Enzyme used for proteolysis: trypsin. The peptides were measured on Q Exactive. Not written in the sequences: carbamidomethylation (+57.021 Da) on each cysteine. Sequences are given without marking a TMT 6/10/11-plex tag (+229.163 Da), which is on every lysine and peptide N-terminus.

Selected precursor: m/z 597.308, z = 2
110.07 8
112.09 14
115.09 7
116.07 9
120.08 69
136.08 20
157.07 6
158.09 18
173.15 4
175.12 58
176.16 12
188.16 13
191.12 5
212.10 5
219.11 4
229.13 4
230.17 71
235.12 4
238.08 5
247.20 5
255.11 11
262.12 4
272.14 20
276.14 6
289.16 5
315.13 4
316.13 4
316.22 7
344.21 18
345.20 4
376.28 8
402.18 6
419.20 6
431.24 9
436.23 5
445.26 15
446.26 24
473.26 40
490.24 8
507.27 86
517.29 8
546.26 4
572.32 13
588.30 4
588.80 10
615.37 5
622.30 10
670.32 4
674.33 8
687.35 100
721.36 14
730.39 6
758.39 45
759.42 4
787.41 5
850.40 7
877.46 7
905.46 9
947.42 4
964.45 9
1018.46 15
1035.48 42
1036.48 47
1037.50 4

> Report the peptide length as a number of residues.
Length: 8 residues.

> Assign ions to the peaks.
immonium R-NH3 at 112.09, immonium F at 120.08, y1-NH3 at 158.09, y1 at 175.12, internal AF-CO at 191.12, internal AF at 219.11, tag ion at 230.17, internal FN at 262.12, y2-NH3 at 272.14, y2 at 289.16, a1 at 316.22, b1 at 344.21, y3-NH3 at 419.20, y3 at 436.23, a2 at 445.26, b2 at 473.26, y4-NH3 at 490.24, y4 at 507.27, b3 at 572.32, prec-H2O++ at 588.30, prec-NH3++ at 588.80, y5 at 622.30, b4-NH3 at 670.32, b4 at 687.35, y6 at 721.36, a5 at 730.39, b5 at 758.39, y7 at 850.40, a6 at 877.46, b6 at 905.46

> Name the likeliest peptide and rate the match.
1) NEVDAFNR (0.99)

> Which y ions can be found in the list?
y1, y2, y3, y4, y5, y6 and y7.

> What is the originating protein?
Heat shock protein 26 (HSP26, P15992), residues 16 to 23.